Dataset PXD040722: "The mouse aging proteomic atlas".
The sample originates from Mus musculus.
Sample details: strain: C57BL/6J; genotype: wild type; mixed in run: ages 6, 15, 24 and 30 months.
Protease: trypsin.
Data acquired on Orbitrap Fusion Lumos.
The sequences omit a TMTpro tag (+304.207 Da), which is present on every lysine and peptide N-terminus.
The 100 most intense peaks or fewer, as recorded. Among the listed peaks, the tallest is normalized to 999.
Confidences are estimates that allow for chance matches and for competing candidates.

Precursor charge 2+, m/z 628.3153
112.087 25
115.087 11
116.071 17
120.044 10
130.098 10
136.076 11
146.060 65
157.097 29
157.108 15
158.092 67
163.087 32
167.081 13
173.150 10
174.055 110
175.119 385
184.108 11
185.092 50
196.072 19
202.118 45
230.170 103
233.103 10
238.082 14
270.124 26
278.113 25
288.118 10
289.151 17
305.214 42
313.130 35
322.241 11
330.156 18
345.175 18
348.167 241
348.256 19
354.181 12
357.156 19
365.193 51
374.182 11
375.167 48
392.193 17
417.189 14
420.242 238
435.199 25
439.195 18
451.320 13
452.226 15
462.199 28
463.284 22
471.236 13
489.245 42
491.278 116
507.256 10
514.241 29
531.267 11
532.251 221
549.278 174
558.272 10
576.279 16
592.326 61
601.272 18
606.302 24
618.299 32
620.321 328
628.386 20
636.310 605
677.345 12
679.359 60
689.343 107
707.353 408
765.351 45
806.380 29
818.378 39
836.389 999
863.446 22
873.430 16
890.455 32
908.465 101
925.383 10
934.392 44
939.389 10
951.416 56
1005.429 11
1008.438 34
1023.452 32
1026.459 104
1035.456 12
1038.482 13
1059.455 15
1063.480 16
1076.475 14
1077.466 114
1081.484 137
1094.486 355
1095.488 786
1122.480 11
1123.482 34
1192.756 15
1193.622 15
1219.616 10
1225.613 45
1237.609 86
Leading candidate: DAESPSW[Trp->Kynurenin]R
Probability correct: 90%
Other contenders: -
Elemental formula: C47[13C]7H83N13[15N]2O19
Calculated monoisotopic mass: 1254.6165 Da
Precursor mass error: -0.4 ppm
Backbone bonds with an ion: 7 of 7
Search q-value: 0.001
Source protein: Unconventional myosin-Ic (Myo1c, Q9WTI7)
Neutral mass: 1254.616 Da
Order taken from the database: none
Annotation:
ion	m/z
y(1)	175.119
y(2)	365.193
y(3)	452.226
y(4)	549.278
y(5)	636.310
y(6)	765.351
y(7)	836.389
b(1)	420.242
b(2)	491.278
b(3)	620.321
b(4)	707.353
y(1)-H2O	157.108
y(1)-NH3	158.092
y(2)-NH3	348.167
y(3)-NH3	435.199
y(4)-H2O	531.267
y(4)-NH3	532.251
y(5)-H2O	618.299
y(7)-H2O	818.378
b(4)-H2O	689.343
b(6)-H2O	873.430
a(2)	463.284
a(3)	592.326
a(4)	679.359
int SP-CO	157.097
int SP-H2O	167.081
int SP	185.092
int SW[Trp->Kynurenin]	278.113
int AES	288.118
int PSW[Trp->Kynurenin]-H2O	357.156
int PSW[Trp->Kynurenin]	375.167
int SPSW[Trp->Kynurenin]	462.199
imm(R-NH3)	112.087
tag ion	305.214